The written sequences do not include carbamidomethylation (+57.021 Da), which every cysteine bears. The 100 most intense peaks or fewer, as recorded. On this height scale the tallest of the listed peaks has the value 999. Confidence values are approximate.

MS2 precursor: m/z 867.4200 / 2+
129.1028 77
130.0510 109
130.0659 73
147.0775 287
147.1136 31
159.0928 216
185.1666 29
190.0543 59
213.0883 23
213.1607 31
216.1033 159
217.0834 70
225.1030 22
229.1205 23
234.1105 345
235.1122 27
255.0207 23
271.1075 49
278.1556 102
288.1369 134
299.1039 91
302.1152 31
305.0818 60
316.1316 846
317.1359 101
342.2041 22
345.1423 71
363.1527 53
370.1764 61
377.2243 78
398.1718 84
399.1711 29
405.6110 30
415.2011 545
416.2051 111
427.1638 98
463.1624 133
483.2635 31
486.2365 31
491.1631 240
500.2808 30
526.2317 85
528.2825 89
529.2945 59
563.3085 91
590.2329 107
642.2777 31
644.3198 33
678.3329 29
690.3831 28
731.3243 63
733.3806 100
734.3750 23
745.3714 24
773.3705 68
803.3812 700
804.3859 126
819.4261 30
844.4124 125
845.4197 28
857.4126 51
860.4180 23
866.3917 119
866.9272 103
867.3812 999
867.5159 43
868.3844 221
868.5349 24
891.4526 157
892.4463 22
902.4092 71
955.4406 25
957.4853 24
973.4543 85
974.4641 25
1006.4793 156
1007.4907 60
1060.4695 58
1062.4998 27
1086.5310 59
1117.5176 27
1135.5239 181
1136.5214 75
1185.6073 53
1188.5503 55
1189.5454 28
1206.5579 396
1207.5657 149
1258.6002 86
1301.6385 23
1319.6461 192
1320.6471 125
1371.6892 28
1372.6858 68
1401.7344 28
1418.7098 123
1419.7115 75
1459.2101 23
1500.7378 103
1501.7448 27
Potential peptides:
* WEVIAEDGTKEIESQ (secure, 99%)
Mods: none
Error: +5.7 ppm
Matched intensity: 51%
Protein's organism: Homo sapiens
Measured neutral mass: 1732.825 Da
Order not shown by the fragments: W1-E2, G8-T9, K10-E11
Peak assignments: b2 316.1316, b3 415.2011, y11 1206.5579, y2 234.1105, y1 147.0775, immonium W 159.0928, y12 1319.6461, y10 1135.5239, y2-H2O 216.1033, y8 891.4526, y9 1006.4793, y11 M+1 1207.5657, a2 288.1369, y12 M+1 1320.6471, y13 1418.7098, b3 M+1 416.2051, y1-NH3 130.0510, b13 1500.7378, b2 M+1 317.1359, y6 733.3806, b4 528.2825, b11 1258.6002, y13 M+1 1419.7115, y10 M+1 1136.5214, y3-H2O 345.1423, y2-NH3 217.0834, y9 M+1 1007.4907, y11-H2O 1188.5503, y3 363.1527, VI internal 213.1607, VI-CO internal 185.1666, b12 1371.6892, y11-H2O M+1 1189.5454, b13 M+1 1501.7448, y2 M+1 235.1122, y10-H2O 1117.5176, EV internal 229.1205, y12-H2O 1301.6385, EVI internal 342.2041

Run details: The sample analysed here came from Homo sapiens. Fragmentation | HCD.